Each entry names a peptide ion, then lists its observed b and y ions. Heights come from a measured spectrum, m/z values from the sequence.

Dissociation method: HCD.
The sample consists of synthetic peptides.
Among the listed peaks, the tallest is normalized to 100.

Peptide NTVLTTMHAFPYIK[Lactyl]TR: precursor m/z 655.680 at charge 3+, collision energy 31
peak 175.12 I=48 = y1
peak 216.10 I=77 = b2
peak 276.17 I=3 = y2
peak 315.17 I=23 = b3
peak 425.25 I=28 = y6++
peak 428.25 I=11 = b4
peak 449.73 I=2 = b8++
peak 476.28 I=16 = y3
peak 498.78 I=3 = y7++
peak 534.30 I=1 = y8++
peak 589.37 I=24 = y4
peak 602.83 I=28 = y9++
peak 668.35 I=19 = y10++
peak 718.87 I=9 = y11++
peak 752.43 I=21 = y5
peak 769.40 I=47 = y12++
peak 825.94 I=76 = y13++
peak 849.48 I=100 = y6
peak 875.47 I=32 = y14++
peak 898.45 I=3 = b8
peak 926.00 I=4 = y15++
peak 969.48 I=5 = b9
peak 996.55 I=49 = y7
peak 1067.59 I=49 = y8
peak 1116.55 I=3 = b10
peak 1204.65 I=32 = y9
peak 1335.69 I=4 = y10
peak 1436.74 I=3 = y11

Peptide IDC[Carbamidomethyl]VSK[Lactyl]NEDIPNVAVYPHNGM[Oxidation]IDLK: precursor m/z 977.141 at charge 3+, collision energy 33
peak 147.11 I=18 = y1
peak 229.12 I=18 = b2
peak 260.20 I=31 = y2
peak 375.22 I=8 = y3
peak 472.24 I=9 = y8++
peak 488.31 I=4 = y4
peak 520.76 I=19 = y9++
peak 575.25 I=5 = b5
peak 602.29 I=5 = y10++
peak 687.35 I=6 = y12++
peak 692.36 I=6 = y6
peak 736.88 I=4 = y13++
peak 775.37 I=2 = b6
peak 806.41 I=18 = y7
peak 842.43 I=40 = y15++
peak 898.97 I=4 = y16++
peak 943.47 I=19 = y8
peak 956.49 I=7 = y17++
peak 1021.01 I=2 = y18++
peak 1040.52 I=100 = y9
peak 1203.58 I=49 = y10
peak 1221.60 I=6 = y21++
peak 1302.65 I=20 = y11
peak 1351.15 I=51 = y23++
peak 1373.69 I=28 = y12
peak 1472.76 I=4 = y13
peak 1683.85 I=32 = y15

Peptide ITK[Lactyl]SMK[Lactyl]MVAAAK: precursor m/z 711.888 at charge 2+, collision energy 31
peak 147.11 I=29 = y1
peak 215.14 I=25 = b2
peak 218.15 I=24 = y2
peak 289.19 I=27 = y3
peak 360.22 I=39 = y4
peak 395.73 I=1 = y7++
peak 415.26 I=7 = b3
peak 459.29 I=16 = y5
peak 461.25 I=2 = y8++
peak 482.75 I=1 = b7++
peak 502.29 I=11 = b4
peak 504.76 I=1 = y9++
peak 532.28 I=1 = b8++
peak 590.33 I=27 = y6
peak 604.82 I=21 = y10++
peak 633.33 I=3 = b5
peak 655.35 I=12 = y11++
peak 790.45 I=30 = y7
peak 921.49 I=32 = y8
peak 964.48 I=2 = b7
peak 1008.52 I=100 = y9
peak 1063.55 I=1 = b8
peak 1205.63 I=1 = b10
peak 1208.64 I=29 = y10
peak 1309.69 I=8 = y11